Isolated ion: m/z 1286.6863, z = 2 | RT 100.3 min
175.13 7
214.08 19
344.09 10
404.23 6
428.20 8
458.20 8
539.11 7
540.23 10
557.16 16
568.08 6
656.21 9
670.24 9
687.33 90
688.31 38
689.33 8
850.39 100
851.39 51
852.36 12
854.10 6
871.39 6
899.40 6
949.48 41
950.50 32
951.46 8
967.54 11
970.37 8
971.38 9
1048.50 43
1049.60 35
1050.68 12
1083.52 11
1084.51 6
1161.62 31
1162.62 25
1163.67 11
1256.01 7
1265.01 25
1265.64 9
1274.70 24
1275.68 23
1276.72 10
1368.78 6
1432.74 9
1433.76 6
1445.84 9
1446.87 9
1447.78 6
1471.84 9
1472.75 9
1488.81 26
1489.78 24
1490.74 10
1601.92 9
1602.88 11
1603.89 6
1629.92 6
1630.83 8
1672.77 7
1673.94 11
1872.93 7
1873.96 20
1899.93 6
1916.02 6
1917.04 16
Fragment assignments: 175.13 = y1 +R, 404.23 = y3 +TQ, 687.33 = y5 +PW, 850.39 = y6 +Y, 949.48 = y7 +V, 1048.50 = y8 +V, 1161.62 = y9 +L, 1274.70 = y10 +L, 214.08 = b2 +VN, 557.16 = b5 +VED, 871.39 = b9, 670.24 = y5-NH3, 539.11 = b5-H2O, 540.23 = b5-NH3, 688.31 = y5 iso1, 851.39 = y6 iso1, 950.50 = y7 iso1, 1049.60 = y8 iso1, 1162.62 = y9 iso1, 1275.68 = y10 iso1
Candidate: VNVEDAGGETLGRLLVVYPWTQR
Conf.: very high, 99%
PTMs: none
Monoisotopic mass: 2571.3445 Da
Precursor error: +5.3 ppm
Explained intensity: 58%
Bonds covered: 11 of 22
Residues the ladder does not order: V1-N2, V3-D5, A6-E9, T10-R13, P19-W20, T21-Q22

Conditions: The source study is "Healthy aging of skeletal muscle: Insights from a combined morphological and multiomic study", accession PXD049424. Species of origin: Homo sapiens. Sample conditions: material: skeletal muscle biopsy; clinical group: healthy (no neuromuscular disorder); extract: whole tissue protein lysate, tryptic digest. The digesting enzyme was trypsin. Measured on Orbitrap Fusion Lumos (HCD). Fragment tolerance: 0.5 m/z.